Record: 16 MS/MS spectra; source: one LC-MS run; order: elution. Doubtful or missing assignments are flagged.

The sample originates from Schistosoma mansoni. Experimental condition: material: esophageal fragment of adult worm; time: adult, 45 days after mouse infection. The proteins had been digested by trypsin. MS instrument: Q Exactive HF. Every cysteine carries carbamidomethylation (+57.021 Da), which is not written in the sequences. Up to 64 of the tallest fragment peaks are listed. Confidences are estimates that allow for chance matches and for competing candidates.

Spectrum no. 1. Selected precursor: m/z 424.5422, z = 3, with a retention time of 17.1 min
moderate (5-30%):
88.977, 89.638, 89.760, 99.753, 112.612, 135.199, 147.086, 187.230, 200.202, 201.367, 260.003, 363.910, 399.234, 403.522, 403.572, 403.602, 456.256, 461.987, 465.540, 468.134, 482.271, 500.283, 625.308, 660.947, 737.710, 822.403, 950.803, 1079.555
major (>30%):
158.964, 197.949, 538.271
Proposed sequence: RIETM[Oxidation]SPEHR
Probability: 0.90
Fragment assignments:
399.234: b3
482.271: b4-H2O
500.283: b4
538.271: y4
625.308: y5

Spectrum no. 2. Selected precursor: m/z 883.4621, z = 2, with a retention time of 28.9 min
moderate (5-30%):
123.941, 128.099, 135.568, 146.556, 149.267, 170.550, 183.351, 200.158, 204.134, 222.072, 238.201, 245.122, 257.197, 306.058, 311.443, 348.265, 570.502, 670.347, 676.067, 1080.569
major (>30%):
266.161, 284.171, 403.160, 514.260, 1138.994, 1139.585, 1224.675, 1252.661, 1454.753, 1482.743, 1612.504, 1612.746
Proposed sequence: LREAAENNLQITEHK
Probability: 0.90
Fragment assignments:
266.161: y2-H2O
284.171: y2
514.260: y4
670.347: b6
1139.585: b10
1252.661: b11
1454.753: a13
1482.743: b13

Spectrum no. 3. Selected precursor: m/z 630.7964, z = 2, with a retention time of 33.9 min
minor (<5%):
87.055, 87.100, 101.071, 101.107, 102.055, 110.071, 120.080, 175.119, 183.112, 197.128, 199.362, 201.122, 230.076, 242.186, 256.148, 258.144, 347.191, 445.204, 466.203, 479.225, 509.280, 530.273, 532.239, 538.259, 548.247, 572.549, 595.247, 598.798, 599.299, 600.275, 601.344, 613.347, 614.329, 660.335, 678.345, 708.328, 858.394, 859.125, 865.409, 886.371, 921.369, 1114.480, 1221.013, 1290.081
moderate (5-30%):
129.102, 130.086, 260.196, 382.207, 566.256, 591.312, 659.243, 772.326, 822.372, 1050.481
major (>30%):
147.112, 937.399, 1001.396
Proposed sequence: [Gln->pyro-Glu]-QM[Oxidation]RDELNDIK
Probability: 0.99
Fragment assignments:
87.055: imm N
101.071: imm Q
101.107: imm K
102.055: imm E
129.102: y1-H2O
130.086: y1-NH3
147.112: y1
242.186: y2-H2O
260.196: y2
466.203: b4-CH4SO
595.247: b5-CH4SO
598.798: p-CH4SO^2
659.243: b5
708.328: b6-CH4SO
772.326: b6
822.372: b7-CH4SO
886.371: b7
937.399: b8-CH4SO
1001.396: b8
1050.481: b9-CH4SO
1114.480: b9

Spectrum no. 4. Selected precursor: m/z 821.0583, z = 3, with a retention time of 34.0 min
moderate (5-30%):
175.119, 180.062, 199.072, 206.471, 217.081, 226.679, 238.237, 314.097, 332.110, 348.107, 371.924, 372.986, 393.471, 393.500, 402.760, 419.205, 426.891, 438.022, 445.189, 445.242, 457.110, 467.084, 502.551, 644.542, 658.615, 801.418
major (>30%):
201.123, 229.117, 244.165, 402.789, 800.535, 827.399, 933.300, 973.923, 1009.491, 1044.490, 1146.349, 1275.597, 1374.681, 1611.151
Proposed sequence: LDESPSESNKVDVNSSNTLSNPK
Probability: 0.90
Fragment assignments:
201.123: a2
229.117: b2
244.165: y2
314.097: int(DES-H2O)
332.110: int(DES)
445.189: b4
445.242: y4
1044.490: y10-NH3
1275.597: y12
1374.681: y13

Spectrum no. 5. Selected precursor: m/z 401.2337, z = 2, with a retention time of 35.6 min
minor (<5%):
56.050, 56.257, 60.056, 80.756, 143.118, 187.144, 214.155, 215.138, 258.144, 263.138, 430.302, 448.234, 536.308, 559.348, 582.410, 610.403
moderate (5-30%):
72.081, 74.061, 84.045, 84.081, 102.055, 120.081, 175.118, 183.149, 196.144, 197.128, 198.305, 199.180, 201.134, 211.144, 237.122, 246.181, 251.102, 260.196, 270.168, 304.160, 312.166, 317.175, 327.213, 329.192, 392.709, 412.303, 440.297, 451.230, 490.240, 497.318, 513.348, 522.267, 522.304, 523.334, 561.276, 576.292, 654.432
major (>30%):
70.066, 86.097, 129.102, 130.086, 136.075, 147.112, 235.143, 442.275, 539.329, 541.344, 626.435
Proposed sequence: VYPLGPR
Probability: 0.85
Fragment assignments:
70.066: imm P
72.081: imm V
86.097: imm L/I
136.075: imm Y
175.118: y1
183.149: int(PL-CO)
211.144: int(PL)
235.143: a2
263.138: b2
270.168: y5^2
312.166: y3-NH3
329.192: y3
442.275: y4
522.304: y5-NH3
539.329: y5

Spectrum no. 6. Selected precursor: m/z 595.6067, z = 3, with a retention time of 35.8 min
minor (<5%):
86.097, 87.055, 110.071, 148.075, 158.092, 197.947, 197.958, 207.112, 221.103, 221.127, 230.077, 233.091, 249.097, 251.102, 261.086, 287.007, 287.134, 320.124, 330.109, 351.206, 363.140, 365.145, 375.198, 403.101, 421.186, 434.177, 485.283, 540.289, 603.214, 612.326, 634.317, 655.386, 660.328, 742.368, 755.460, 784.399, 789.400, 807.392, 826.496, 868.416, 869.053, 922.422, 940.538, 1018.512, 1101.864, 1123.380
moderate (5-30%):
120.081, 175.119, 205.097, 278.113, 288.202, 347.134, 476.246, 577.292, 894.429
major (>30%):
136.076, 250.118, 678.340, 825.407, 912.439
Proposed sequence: FTQDM[Oxidation]QPHYVYSPR
Probability: 0.60
Fragment assignments:
110.071: imm H
120.081: imm F
136.076: imm Y
158.092: y1-NH3
175.119: y1
221.127: a2
784.399: y6
1018.512: y8

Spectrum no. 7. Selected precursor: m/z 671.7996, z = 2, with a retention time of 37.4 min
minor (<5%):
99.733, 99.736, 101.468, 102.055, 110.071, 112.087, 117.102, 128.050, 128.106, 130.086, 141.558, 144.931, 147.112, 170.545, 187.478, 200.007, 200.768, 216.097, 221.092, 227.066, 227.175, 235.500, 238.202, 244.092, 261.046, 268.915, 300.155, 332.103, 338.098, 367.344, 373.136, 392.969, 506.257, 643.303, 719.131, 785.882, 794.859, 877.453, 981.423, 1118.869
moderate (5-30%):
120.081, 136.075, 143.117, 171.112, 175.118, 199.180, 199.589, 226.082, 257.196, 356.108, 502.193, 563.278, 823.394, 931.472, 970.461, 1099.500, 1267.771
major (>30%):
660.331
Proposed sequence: QDEFYPGTTER
Probability: 0.99
Fragment assignments:
102.055: imm E
112.087: imm R-NH3
120.081: imm F
136.075: imm Y
175.118: y1
216.097: a2
226.082: b2-H2O
227.066: b2-NH3
244.092: b2
356.108: b3-NH3
373.136: b3
502.193: b4-H2O
506.257: y4
563.278: y5
643.303: y6-NH3
660.331: y6
823.394: y7
970.461: y8
1099.500: y9

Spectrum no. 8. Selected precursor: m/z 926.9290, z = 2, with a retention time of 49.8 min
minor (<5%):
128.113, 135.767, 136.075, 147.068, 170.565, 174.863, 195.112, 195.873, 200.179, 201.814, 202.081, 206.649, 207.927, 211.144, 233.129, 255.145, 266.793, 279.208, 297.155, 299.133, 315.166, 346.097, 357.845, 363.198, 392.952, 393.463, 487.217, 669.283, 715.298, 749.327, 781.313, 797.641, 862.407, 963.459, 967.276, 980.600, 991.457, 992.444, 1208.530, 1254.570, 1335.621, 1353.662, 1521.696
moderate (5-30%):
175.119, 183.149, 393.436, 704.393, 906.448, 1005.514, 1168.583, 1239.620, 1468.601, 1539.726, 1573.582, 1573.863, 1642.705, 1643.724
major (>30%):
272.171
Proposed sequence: LPPYENNYITCTDPR
Probability: 0.90
Fragment assignments:
136.075: imm Y
175.119: y1
183.149: a2
195.112: int(PP)
211.144: b2
255.145: y2-NH3
272.171: y2
487.217: int(PPYE)
715.298: int(PPYENN)
749.327: y6
781.313: int(PYENNY)
862.407: y7
963.459: a8
991.457: b8
1642.705: y13
Likely interfering peptide: NSIGENAYVSDEIVTSR, charge 2, m/z 927.45; its peaks: b2 202.081, b3 315.166, y3 363.198, y6 704.393, y8 906.448, y9 1005.514, y10 1168.583, y11 1239.620, y12 1353.662, y14 1539.726

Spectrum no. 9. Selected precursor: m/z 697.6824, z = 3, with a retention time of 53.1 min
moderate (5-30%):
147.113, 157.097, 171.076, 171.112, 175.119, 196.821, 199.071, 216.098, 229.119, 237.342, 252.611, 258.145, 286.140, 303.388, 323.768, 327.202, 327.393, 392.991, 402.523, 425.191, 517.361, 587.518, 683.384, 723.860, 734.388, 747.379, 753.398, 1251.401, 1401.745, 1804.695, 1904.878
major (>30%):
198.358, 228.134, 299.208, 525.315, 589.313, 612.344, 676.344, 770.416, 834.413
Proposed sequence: LGGVIDGLSTNTESASPVM[Oxidation]AR
Probability: 0.90
Fragment assignments:
157.097: int(GV)
171.112: b2
175.119: y1
216.098: int(TN)
228.134: b3
229.119: int(ID)
258.145: int(GLS)
286.140: int(IDG)
299.208: a4
327.202: b4
525.315: y5-CH4SO
589.313: y5
612.344: y6-CH4SO
676.344: y6
683.384: y7-CH4SO
747.379: y7
770.416: y8-CH4SO
834.413: y8

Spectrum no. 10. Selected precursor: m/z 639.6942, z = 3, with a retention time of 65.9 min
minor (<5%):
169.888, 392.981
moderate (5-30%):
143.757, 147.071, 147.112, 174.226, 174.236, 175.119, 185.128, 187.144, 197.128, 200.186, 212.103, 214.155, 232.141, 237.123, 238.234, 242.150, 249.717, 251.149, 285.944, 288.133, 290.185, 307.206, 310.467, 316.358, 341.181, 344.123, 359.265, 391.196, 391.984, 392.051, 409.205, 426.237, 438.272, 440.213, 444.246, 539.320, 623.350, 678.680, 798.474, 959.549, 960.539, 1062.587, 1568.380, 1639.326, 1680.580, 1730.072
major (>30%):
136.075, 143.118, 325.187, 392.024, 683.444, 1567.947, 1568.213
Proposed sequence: QITTIQGITYDPNIIVK
Probability: 0.90
Fragment assignments:
136.075: imm Y
147.112: y1
214.155: a2
242.150: b2
325.187: b3-H2O
359.265: y3
426.237: b4-H2O
438.272: int(PNII)
440.213: int(DPNI)
444.246: b4
539.320: b5-H2O
683.444: y6
798.474: y7
1062.587: y9

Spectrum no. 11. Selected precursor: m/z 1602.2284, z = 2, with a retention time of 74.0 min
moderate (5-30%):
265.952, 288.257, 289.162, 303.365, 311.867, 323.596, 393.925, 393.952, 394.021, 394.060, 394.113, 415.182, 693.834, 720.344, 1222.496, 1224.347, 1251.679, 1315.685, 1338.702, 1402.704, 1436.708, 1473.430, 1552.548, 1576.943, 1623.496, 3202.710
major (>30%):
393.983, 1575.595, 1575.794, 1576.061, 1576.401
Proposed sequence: DAIEVGEVDEEEEDEISPLSLGGANM[Oxidation]GIGGR
Probability: 0.60
Fragment assignments:
289.162: y3
720.344: y7
1251.679: y14-CH4SO
1315.685: y14
1402.704: y15

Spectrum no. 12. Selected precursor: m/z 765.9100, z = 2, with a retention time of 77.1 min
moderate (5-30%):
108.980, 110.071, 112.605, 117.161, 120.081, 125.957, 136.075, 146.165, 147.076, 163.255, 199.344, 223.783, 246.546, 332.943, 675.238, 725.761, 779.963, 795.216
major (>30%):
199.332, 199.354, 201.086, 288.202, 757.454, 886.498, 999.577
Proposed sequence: AEISMLEGAILDIR
Probability: 0.90
Fragment assignments:
201.086: b2
288.202: y2
757.454: y7
886.498: y8
999.577: y9

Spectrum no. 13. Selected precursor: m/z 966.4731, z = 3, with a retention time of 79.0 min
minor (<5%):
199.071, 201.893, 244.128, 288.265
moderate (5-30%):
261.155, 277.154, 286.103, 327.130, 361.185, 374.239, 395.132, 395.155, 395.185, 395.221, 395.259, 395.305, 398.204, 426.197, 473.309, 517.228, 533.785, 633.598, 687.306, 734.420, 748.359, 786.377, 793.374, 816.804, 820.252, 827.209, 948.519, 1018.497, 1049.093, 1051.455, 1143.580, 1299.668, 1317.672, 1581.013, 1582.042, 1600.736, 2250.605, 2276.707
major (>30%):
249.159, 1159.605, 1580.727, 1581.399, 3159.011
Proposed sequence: YLESSNVEELSSELGTPNDVFNVINK
Probability: 0.90
Fragment assignments:
244.128: y2-NH3
249.159: a2
261.155: y2
277.154: b2
327.130: int(PND)
361.185: int(VFN)
374.239: y3
426.197: int(PNDV)
473.309: y4
687.306: int(PNDVFN)
734.420: y6
793.374: b7
948.519: y8
1051.455: b9
1159.605: y10
1299.668: y12-H2O
1317.672: y12
1580.727: b14

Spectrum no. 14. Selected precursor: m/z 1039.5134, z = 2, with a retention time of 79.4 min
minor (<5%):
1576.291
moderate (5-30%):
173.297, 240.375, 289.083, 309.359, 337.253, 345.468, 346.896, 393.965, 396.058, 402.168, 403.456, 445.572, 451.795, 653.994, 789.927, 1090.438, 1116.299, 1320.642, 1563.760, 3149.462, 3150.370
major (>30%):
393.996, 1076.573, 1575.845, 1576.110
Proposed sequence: [Acetyl]-MDLLDKDEPIFSIQESR
Probability: 0.90
Fragment assignments:
289.083: b2
402.168: b3
1076.573: y9
1320.642: y11
1563.760: y13

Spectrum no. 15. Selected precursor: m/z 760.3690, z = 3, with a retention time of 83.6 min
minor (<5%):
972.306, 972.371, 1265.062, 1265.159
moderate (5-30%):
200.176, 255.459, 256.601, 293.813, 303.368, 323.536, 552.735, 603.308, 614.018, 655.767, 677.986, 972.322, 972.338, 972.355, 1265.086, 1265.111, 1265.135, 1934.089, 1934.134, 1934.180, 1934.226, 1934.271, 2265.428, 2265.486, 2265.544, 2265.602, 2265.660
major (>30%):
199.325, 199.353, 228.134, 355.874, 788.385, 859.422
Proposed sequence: FGVM[Oxidation]EADNSLLNIANAIEEGR
Probability: 0.60
Fragment assignments:
603.308: y5
788.385: y7
859.422: y8

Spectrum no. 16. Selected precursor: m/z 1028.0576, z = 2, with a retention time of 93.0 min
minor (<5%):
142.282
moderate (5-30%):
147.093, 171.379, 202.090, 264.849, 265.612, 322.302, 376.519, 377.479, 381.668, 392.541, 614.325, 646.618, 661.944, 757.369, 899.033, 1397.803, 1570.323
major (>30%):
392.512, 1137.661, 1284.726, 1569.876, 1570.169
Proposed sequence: DSEVLNLFPSILIPGDAVR
Probability: 0.60
Fragment assignments:
614.325: y6
1137.661: y11
1284.726: y12
1397.803: y13